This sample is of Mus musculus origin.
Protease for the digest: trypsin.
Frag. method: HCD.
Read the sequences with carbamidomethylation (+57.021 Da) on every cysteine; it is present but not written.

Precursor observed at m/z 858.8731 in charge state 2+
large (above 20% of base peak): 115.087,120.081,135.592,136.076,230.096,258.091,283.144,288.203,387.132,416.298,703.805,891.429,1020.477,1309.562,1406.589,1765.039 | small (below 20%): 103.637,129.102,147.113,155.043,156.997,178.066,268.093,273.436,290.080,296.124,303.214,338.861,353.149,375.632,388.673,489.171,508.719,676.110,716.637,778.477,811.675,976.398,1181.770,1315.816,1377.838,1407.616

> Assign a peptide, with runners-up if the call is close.
FYPCEECAEDIRK (0.99)

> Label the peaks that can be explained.
m/z 120.081: immonium F
m/z 129.102: y1-H2O+
m/z 136.076: immonium Y
m/z 147.113: y1+
m/z 230.096: int. PC-CO
m/z 258.091: int. PC
m/z 283.144: a2+
m/z 290.080: int. CE
m/z 303.214: y2+
m/z 387.132: int. PCE
m/z 416.298: y3+
m/z 703.805: y11++
m/z 891.429: y7+
m/z 1020.477: y8+
m/z 1309.562: y10+
m/z 1406.589: y11+

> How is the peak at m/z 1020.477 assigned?
The signal at m/z 1020.477 is annotated y8+: the last 8 residues (ECAEDIRK), charge 1+.

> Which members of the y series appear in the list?
y1, y2, y3, y7, y8, y10 and y11.

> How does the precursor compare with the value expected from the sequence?
The expected m/z is 858.8714, making the error +1.9 ppm.

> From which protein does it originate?
FAD-linked sulfhydryl oxidase ALR (Gfer, P56213), residues 132 to 144.